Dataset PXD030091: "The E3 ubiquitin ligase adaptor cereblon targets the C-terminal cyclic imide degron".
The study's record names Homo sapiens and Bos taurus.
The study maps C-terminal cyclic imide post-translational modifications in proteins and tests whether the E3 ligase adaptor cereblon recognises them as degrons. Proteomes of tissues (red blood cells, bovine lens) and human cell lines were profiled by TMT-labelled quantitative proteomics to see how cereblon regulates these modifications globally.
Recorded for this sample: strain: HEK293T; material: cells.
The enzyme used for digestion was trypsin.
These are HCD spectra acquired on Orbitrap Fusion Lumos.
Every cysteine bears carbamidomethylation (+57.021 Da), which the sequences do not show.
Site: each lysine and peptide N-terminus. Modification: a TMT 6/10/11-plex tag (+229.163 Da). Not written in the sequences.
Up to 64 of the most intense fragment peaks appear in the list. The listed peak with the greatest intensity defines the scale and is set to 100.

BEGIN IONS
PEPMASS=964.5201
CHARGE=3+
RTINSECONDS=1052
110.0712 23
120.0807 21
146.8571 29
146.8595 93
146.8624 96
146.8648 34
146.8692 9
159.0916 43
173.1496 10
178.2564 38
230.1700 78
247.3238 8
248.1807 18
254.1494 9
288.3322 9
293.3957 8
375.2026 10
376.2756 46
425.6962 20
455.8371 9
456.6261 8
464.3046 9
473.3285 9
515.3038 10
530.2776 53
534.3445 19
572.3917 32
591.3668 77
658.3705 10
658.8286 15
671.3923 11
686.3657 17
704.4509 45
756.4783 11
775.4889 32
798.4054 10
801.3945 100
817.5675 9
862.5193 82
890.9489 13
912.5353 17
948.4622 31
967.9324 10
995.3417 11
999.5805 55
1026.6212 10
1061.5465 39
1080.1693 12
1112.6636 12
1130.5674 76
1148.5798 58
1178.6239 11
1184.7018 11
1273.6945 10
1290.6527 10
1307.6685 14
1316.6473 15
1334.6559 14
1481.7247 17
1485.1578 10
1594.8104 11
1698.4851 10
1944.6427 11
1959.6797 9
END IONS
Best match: QGDGVDFLSWFLNALHSALGGTK
Assignment confidence: almost certain, 99%
Molecular formula: C127[13C]8H205N31[15N]2O37 | Monoisotopic mass: 2890.5383 Da | Mass error: +0.1 ppm | Matched intensity: 59% | Cleavages seen: 17 of 22 | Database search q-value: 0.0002 | Neutral mass: 2890.538 Da | Order not shown by the fragments: Q1-D3, G4-V5, N13-A14, G21-T22
Marked peaks: 110.07 Imm-H; 120.08 Imm-F; 159.09 Imm-W; 230.17 cleaved tag; 375.20 internal-FLN; 376.28 y1; 530.28 b3; 534.34 y3; 591.37 y4; 658.37 a5; 686.37 b5; 704.45 y5; 775.49 y6; 801.39 b6; 862.52 y7; 948.46 b7; 999.58 y8; 1061.55 b8; 1112.66 y9; 1130.57 b9-H2O; 1148.58 b9; 1316.65 b10-H2O; 1334.66 b10; 1481.72 b11; 1594.81 b12